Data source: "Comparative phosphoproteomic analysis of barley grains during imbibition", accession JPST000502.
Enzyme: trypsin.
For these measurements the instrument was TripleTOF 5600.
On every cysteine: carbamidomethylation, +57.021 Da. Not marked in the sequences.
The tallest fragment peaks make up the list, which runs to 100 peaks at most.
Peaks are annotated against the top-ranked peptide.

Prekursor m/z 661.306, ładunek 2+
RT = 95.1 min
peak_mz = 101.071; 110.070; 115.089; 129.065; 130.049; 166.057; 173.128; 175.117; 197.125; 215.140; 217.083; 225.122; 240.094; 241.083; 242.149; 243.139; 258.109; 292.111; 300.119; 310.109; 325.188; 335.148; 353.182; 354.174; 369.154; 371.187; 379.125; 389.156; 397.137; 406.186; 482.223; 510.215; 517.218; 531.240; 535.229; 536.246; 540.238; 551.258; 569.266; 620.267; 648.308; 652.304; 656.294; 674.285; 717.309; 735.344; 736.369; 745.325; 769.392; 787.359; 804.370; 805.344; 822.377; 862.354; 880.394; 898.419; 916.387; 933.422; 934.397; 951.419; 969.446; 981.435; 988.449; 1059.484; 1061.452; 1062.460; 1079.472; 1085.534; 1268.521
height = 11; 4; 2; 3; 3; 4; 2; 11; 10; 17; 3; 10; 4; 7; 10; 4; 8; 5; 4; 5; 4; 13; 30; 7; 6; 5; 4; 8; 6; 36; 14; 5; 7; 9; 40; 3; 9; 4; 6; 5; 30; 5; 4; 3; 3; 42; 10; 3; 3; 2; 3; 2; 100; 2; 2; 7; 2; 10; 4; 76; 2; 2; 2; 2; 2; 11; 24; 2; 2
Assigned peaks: 101.071 (Imm-Q), 175.117 (y1), 215.140 (a2), 217.083 (internal ES), 225.122 (b2-H2O), 242.149 (internal LQ), 258.109 (internal QE), 335.148 (y2), 353.182 (b3-H2O), 371.187 (b3), 389.156 (y3-NH3), 406.186 (y3), 482.223 (b4-H2O), 517.218 (y4-H2O), 531.240 (y9-H2O^2+), 535.229 (y4), 540.238 (y9^2+), 648.308 (y5), 652.304 (precursor-H2O^2+), 656.294 (b6-H2O), 735.344 (y6), 804.370 (y7-H2O), 805.344 (y7-NH3), 822.377 (y7), 898.419 (b8-H2O), 933.422 (y8-H2O), 934.397 (y8-NH3), 951.419 (y8), 969.446 (b9-H2O), 1061.452 (y9-H2O), 1062.460 (y9-NH3), 1079.472 (y9)
Best match: ELQESSLEACR
Conf.: firm, 99%
Could also be: none found
Modifications: only the fixed ones
Chemical formula: C52H88N16O22S
Theoretical neutral mass: 1320.5980 Da
Matched intensity: 79%
Backbone bonds with an ion: 9 of 10
Precursor neutral mass: 1320.597 Da
Order not shown by the fragments: E1-L2